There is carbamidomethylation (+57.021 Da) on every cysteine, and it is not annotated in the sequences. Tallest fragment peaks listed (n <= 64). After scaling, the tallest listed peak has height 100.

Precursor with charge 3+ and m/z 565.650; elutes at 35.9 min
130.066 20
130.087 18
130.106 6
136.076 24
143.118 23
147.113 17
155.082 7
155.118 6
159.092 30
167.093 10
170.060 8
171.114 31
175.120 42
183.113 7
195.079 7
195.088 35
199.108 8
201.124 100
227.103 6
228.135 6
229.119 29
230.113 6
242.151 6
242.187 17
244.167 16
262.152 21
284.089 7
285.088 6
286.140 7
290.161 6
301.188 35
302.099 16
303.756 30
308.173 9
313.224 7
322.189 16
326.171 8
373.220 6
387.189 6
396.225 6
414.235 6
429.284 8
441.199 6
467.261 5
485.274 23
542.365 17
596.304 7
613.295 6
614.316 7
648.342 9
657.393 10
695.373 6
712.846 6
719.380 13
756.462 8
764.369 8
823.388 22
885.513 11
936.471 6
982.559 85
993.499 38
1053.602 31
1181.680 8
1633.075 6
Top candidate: VEGDLKAPEVDLKGPK (50%) or VEGDLKAPEVDIKGPK (50%)
The I/L forms fit the peaks equally well.
Neutral mass: 1693.928 Da
Marked peaks (top candidate):
mz,ion
147.11,y1
244.17,y2
301.19,y3
429.28,y4
542.37,y5
657.39,y6
756.46,y7
885.51,y8
982.56,y9
1053.60,y10
1181.68,y11
229.12,b2
286.14,b3
130.09,y1-NH3
695.37,b7-H2O
201.12,a2
284.09,EGD-H2O internal
302.10,EGD internal
313.22,LKA internal
326.17,PEV internal
414.24,GDLK internal
441.20,PEVD internal
Probable co-eluting peptide: HGINCFINR, 2+, precursor 565.78. Ions: y1 175.12, b2 195.09, b3 308.17, y6 823.39, y7 936.47, y8 993.50

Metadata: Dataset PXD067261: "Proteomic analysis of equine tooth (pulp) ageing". Species of origin: Equus caballus. Digestion protease: trypsin. The instrument was Q Exactive HF.